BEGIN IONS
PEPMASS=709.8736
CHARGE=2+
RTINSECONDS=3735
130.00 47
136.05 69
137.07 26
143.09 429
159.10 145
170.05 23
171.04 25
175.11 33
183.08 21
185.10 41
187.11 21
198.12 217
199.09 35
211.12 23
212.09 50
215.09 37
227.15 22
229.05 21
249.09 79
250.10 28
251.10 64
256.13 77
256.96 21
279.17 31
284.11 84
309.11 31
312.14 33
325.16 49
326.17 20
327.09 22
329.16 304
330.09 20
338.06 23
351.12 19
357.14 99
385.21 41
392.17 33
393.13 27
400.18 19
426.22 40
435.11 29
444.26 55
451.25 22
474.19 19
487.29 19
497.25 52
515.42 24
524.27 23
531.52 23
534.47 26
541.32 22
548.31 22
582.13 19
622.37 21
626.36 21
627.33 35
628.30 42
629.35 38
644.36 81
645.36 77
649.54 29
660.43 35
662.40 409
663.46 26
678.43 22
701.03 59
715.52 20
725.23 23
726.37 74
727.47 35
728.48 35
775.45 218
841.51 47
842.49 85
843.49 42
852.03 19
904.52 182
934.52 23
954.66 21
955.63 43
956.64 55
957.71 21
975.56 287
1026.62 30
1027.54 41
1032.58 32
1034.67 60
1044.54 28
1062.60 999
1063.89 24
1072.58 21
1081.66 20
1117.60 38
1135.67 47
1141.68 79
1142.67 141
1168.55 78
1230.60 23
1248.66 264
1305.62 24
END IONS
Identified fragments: y1 +R = 175.11, y3 +LY = 451.25, y5 +PN = 662.40, y6 +I = 775.45, y7 +E = 904.52, y8 +A = 975.56, y9 +S = 1062.60, y10 +W = 1248.66, b1 +[+57.0215]-L = 171.04, b2 +W = 357.14, b3 +S = 444.26, b4 +A = 515.42, b5 +E = 644.36, b9 = 1081.66, y4-NH3 = 548.31, y9-H2O = 1044.54, y10-H2O = 1230.60, b3-H2O = 426.22, b4-H2O = 497.25, b5-H2O = 626.36, a1 = 143.09, a2 = 329.16, a4 = 487.29, Imm-Y = 136.05, Imm-W = 159.10, y5 isotope = 663.46
ID: [+57.0215]-LWSAEIPNLYR
Probability: 85%
Alternative assignments: another sequence or form (15%)
Formula: C66H99N17O18
Precursor error: -1.9 ppm
Intensity explained: 57%
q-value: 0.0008
Protein's organism: Escherichia coli
Observed mass: 1417.733 Da

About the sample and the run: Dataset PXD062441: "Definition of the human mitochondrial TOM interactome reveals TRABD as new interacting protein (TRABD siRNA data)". This sample is of Homo sapiens origin. The sample: strain: HEK293 Flp-In T-REx; material: whole cell lysate; medium: SILAC DMEM high glucose with 10% dialyzed FBS; time: 72 h after siRNA transfection; silac mix: TRABD siRNA versus non-targeting siRNA. Digestion protease: trypsin. For these measurements the instrument was Orbitrap Ascend and fragmentation was done by HCD. MS2 resolution: low (0.5 m/z tolerance).